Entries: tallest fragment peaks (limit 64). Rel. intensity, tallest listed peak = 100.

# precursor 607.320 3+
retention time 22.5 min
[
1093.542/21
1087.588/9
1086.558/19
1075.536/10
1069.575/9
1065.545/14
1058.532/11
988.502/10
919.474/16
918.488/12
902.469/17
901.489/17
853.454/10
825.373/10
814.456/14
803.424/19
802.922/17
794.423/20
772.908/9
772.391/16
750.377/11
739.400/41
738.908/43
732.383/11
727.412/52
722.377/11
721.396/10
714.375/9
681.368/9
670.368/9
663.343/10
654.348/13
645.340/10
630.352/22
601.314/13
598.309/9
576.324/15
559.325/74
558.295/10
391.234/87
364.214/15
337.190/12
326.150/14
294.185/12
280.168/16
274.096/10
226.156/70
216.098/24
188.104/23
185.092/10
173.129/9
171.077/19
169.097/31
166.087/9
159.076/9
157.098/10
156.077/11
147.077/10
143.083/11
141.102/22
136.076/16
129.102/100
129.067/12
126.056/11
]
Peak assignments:
141.10 int(PA-CO)
157.10 int(SP-CO)
159.08 int(AS)
166.09 y1
169.10 int(PA)
185.09 int(SP)
188.10 a2
216.10 b2
226.16 int(PK)
280.17 y5(2+)
294.19 y2
326.15 b3-H2O
337.19 int(PAPA)
364.21 y7(2+)
391.23 y3
559.33 y5
576.32 int(PRGPPA)
601.31 prec-H2O(3+)
630.35 y6
681.37 y14-H2O(2+)
727.41 y7
738.91 y15(2+)
794.42 y16-NH3(2+)
802.92 y16(2+)
803.42 y16(2+) M+1
814.46 y8
853.45 y17(2+)
901.49 y9
919.47 b9
988.50 b10-H2O
1065.55 a11
1069.58 y11
1075.54 b11-H2O
1093.54 b11
First choice: NTQPRGPPASSPAPAPKF
Reliability: near certain, 99%
Mods: none
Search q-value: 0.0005
Taxon: Homo sapiens
Precursor neutral mass: 1818.938 Da

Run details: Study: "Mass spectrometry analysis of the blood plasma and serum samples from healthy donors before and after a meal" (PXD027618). The sample is from Homo sapiens. Serum mixed with guanidine hydrochloride; peptides separated from proteins by 10 kDa ultrafiltration; desalted on C18 SPE; nano-LC-MS/MS on Q Exactive HF, label-free. Sample details: material: blood serum; clinical group: healthy; extract: endogenous peptides (below 10 kDa ultrafiltrate, C18 desalted). These peptides were analyzed without prior protease digestion. The data come from Q Exactive HF.